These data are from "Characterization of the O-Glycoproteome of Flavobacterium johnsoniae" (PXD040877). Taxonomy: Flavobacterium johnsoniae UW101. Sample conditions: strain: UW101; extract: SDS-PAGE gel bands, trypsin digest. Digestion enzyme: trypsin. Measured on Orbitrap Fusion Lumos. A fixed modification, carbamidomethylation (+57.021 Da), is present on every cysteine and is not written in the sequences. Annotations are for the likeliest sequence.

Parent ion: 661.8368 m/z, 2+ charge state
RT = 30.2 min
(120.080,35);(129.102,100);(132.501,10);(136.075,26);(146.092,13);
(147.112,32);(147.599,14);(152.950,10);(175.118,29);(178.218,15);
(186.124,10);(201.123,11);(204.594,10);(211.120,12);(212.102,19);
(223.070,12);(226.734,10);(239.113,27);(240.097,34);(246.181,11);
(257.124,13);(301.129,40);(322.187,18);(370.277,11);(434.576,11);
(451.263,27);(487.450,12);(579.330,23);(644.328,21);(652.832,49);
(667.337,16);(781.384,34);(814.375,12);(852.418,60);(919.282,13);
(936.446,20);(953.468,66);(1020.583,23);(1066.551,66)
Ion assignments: 136.075 [imm(Y)] | 175.118 [y1] | 239.113 [b2-18] | 240.097 [b2-17] | 257.124 [b2] | 451.263 [y3] | 652.832 [precursor-18^2] | 667.337 [y5] | 781.384 [y6] | 852.418 [y7] | 936.446 [y8-17] | 953.468 [y8] | 1066.551 [y9]
Putative peptide: QQLTANTDLYR, near certain, 99%
Mods: none
Formula: C56H91N17O20
Theoretical neutral mass: 1321.6626 Da
Intensity explained: 48%
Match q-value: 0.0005
Source protein: RND efflux system, outer membrane lipoprotein, NodT family (Fjoh_4301, A5FBV4)
Stretches of unproven order: T7-D8, L9-Y10